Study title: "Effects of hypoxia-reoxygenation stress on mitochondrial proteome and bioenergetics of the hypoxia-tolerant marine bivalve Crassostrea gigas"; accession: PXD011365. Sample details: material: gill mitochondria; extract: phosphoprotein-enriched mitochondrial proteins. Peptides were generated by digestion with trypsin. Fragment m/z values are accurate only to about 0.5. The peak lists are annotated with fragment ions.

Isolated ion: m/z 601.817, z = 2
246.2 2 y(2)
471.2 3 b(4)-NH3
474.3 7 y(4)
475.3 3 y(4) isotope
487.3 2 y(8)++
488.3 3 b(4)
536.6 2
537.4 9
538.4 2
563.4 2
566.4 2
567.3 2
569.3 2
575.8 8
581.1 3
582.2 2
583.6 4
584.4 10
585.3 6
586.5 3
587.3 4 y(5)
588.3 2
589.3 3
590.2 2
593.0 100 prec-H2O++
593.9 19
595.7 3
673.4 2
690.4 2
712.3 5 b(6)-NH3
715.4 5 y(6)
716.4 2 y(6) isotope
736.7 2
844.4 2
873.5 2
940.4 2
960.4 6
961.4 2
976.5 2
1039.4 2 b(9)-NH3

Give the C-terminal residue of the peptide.
K, lysine.

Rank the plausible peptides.
QTEEQIDIVK
How sure: very strong

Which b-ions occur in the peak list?
b4.

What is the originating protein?
Spectrin beta chain (CGI_10013845, K1QFR9), residues 2086 to 2095; it is shared, with other genes numbering 1.

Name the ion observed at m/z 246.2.
The m/z 246.2 peak is y(2), meaning the last 2 residues (VK), charge 1+.